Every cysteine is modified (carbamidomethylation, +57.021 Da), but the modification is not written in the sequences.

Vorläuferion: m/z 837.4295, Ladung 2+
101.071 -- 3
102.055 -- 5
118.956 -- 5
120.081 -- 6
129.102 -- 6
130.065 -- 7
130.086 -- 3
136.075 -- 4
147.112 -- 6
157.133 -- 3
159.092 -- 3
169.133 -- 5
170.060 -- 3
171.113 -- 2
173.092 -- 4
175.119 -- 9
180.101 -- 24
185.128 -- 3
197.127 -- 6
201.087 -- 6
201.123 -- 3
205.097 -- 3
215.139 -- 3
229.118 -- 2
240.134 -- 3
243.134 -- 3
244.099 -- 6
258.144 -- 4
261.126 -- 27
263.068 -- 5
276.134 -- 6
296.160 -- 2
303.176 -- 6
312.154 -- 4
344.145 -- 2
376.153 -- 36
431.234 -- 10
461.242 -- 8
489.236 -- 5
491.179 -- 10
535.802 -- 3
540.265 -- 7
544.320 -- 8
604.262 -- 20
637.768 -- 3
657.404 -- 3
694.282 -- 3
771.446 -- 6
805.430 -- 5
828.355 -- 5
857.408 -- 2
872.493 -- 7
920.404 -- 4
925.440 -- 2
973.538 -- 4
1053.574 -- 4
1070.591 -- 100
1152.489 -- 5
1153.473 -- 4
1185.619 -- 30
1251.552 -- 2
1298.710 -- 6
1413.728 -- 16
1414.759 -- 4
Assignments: imm Q = 101.071, y1 = 175.119, b2-64 = 197.127, int. DL-28 = 201.123, int. DL = 229.118, b2 = 261.126, int. M(+15.99)D = 263.068, y2 = 303.176, b3-64 = 312.154, int. DLD = 344.145, b3 = 376.153, y3 = 431.234, a4 = 461.242, b4 = 489.236, int. M(+15.99)DLD = 491.179, y9(2+) = 535.802, b5-64 = 540.265, y4 = 544.320, b5 = 604.262, y5 = 657.404, y6 = 771.446, prec-64(2+) = 805.430, y7 = 872.493, y8 = 973.538, y9-17 = 1053.574, y9 = 1070.591, y10 = 1185.619, y11 = 1298.710, y12 = 1413.728
Call: LM(+15.99)DLDPTTNLLQQR
Certainty: 99%
Lower-ranked matches: n/a
Mods: oxidation on M2; Explained intensity: 69%; Bond coverage: 12 of 13; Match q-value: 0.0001; Residues whose order the peaks leave open: L1-M2

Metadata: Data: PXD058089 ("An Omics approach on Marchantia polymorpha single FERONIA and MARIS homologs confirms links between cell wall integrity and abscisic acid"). Taxonomy: Marchantia polymorpha. The sample: run type: fraction series; material: thallus with rhizoids; pooled conditions: Tak-1, Tak-2, Mpfer-1, Mpmri-1; extract: strong cation exchange fractionation; fraction: SCX fraction 6. The enzyme used for digestion was trypsin. Tandem mass spectra were obtained on Q Exactive Plus by means of HCD fragmentation.